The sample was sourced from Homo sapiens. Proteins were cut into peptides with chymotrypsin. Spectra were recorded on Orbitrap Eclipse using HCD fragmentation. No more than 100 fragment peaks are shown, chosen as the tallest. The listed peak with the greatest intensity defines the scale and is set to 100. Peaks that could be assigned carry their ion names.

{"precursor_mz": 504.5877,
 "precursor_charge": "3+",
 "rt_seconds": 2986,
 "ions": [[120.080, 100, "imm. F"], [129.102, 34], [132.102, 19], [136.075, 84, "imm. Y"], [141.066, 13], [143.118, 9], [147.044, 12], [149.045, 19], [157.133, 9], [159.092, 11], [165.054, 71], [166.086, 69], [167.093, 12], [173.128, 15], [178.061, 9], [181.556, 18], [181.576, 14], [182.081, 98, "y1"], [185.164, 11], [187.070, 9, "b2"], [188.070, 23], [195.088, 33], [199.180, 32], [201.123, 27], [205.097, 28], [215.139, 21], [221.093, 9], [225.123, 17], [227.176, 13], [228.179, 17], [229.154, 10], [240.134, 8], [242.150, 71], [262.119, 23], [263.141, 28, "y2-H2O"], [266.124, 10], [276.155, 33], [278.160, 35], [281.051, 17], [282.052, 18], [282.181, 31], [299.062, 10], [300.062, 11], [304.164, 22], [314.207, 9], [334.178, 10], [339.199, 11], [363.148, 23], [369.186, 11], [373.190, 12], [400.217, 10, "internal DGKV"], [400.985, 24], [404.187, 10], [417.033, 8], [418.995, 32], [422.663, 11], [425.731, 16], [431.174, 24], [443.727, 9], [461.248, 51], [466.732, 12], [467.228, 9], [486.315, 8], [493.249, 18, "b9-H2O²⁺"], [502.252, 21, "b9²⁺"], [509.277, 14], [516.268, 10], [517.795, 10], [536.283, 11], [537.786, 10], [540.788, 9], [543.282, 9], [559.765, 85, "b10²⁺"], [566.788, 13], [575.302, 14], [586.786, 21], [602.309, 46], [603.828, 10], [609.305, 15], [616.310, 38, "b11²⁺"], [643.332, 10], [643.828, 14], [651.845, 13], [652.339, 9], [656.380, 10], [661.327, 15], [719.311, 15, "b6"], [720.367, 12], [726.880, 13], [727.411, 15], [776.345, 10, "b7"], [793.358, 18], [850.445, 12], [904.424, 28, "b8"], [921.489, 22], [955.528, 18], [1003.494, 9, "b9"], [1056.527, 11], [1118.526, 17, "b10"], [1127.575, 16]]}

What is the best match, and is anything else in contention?
ADFNRDGKVDIVY (secure)

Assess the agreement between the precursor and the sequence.
Calculated m/z 504.5878 implies an error of -0.2 ppm.

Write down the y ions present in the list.
y1.